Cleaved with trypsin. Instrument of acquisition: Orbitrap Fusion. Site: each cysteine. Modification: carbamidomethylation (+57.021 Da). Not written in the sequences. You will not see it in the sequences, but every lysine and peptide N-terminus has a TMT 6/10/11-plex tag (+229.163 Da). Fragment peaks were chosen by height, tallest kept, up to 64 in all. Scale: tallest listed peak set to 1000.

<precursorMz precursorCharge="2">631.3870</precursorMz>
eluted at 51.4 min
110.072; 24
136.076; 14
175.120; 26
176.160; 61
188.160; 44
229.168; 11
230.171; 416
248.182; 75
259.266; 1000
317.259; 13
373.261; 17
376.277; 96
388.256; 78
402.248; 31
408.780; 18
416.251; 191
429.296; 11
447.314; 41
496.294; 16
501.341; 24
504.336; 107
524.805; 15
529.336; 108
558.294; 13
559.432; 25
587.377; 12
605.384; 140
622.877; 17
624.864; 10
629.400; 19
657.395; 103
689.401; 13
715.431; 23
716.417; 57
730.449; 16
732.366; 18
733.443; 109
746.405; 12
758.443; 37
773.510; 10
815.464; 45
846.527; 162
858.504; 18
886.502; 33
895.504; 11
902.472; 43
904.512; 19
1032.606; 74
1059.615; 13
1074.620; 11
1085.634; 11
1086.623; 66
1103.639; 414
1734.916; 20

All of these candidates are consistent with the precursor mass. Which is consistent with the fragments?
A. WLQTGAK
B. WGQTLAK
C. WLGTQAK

The answer is A. Matching the b and y ions to the spectrum gives 12 for A, 6 for B and 8 for C.

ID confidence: confident
Interpreted peaks:
| m/z | ion |
|---|---|
| 230.171 | whole tag |
| 376.277 | y1 |
| 388.256 | a1 |
| 416.251 | b1 |
| 447.314 | y2 |
| 501.341 | a2 |
| 504.336 | y3 |
| 529.336 | b2 |
| 587.377 | y4-H2O |
| 605.384 | y4 |
| 622.877 | p-NH3++ |
| 629.400 | a3 |
| 657.395 | b3 |
| 715.431 | y5-H2O |
| 716.417 | y5-NH3 |
| 730.449 | a4 |
| 733.443 | y5 |
| 758.443 | b4 |
| 815.464 | b5 |
| 846.527 | y6 |
| 858.504 | a6 |
| 886.502 | b6 |